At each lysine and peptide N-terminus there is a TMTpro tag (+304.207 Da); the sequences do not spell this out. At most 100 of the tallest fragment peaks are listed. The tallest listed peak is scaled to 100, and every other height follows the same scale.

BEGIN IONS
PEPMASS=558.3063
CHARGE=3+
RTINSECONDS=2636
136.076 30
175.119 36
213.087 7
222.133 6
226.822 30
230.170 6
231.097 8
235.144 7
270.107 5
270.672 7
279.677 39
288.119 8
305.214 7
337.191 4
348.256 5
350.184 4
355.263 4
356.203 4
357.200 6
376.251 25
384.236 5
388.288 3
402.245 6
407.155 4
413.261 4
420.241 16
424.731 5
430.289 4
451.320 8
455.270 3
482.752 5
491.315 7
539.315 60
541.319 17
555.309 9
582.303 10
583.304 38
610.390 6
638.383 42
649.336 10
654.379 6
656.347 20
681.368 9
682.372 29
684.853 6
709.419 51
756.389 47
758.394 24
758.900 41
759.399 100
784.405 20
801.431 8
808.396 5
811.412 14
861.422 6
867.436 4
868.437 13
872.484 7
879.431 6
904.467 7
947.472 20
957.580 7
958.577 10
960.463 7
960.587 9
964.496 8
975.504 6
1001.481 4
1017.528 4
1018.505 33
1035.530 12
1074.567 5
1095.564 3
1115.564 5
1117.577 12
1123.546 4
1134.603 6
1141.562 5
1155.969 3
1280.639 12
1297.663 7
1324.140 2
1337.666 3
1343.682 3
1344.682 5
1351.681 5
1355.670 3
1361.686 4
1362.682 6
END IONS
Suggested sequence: AYVAYQDQVRR, probability 0.99
Modified residues: only the fixed ones
Elemental formula: C68[13C]7H118N20[15N]2O21
Monoisotopic mass: 1671.9017 Da
Mass error: -2.8 ppm
Intensity explained: 46%
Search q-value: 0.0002
Taxon: Bdellovibrio bacteriovorus
Measured neutral mass: 1671.897 Da
Stretches of unproven order: V9-R10
What each peak is:
539.315  b2
709.419  b4
638.383  b3
279.677  y4++
175.119  y1
1018.505  y8-NH3
136.076  imm. Y
376.251  b1
784.405  y6-NH3
656.347  y5-NH3
947.472  y7-NH3
541.319  y4-NH3
1280.639  y10-NH3
1035.530  y8
1117.577  y9-NH3
649.336  y10++
801.431  y6
964.496  y7
1297.663  y10
872.484  b5
305.214  whole tag
610.390  a3
1134.603  y9
1115.564  b7
482.752  y7++
348.256  a1
384.236  int QVR
1017.528  y8-H2O
337.191  y5++
407.155  int YQD
430.289  y3
413.261  y3-NH3

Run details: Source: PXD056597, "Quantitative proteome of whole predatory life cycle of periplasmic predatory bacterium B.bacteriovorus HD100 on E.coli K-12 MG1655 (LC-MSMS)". The analysed material came from Bdellovibrio bacteriovorus HD100. The sample: strain: HD100 and K-12 MG1655; material: cell pellet; genotype: wild type; medium: Ca/HEPES buffer. Enzymatic digestion was performed using trypsin. Spectra were acquired on Orbitrap Fusion Lumos.